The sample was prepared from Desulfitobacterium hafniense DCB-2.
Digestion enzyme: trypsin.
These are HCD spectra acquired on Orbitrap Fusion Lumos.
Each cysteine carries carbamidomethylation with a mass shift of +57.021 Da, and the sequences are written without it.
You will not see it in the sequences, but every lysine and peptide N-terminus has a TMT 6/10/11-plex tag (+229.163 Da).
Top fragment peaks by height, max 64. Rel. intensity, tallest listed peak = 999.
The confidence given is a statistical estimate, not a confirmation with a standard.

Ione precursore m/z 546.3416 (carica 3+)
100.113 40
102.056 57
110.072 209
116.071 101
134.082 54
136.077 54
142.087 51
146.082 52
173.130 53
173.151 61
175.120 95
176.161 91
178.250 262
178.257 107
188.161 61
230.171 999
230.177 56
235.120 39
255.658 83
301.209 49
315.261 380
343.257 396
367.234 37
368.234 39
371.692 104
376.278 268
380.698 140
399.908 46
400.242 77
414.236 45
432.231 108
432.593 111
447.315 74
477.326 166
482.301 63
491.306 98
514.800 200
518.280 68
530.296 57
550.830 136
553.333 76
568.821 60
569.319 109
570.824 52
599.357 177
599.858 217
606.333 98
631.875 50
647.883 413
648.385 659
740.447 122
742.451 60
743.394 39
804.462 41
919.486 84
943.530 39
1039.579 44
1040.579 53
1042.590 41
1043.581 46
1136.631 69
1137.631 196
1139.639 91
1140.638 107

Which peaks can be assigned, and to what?
376.28 is y1 +K | 491.31 is y2 +D | 606.33 is y3 +D | 482.30 is y4++ +K | 550.83 is y5++ +H | 599.36 is y6++ +P | 399.91 is y6+++ | 647.88 is y7++ +P | 343.26 is b1 +I | 315.26 is a1 | 804.46 is internal PPHKD | 919.49 is internal PPHKDD | 110.07 is H immonium | 230.17 is cleaved tag | 599.86 is y6++ M+1

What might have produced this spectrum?
* IPPHKDDK (99%)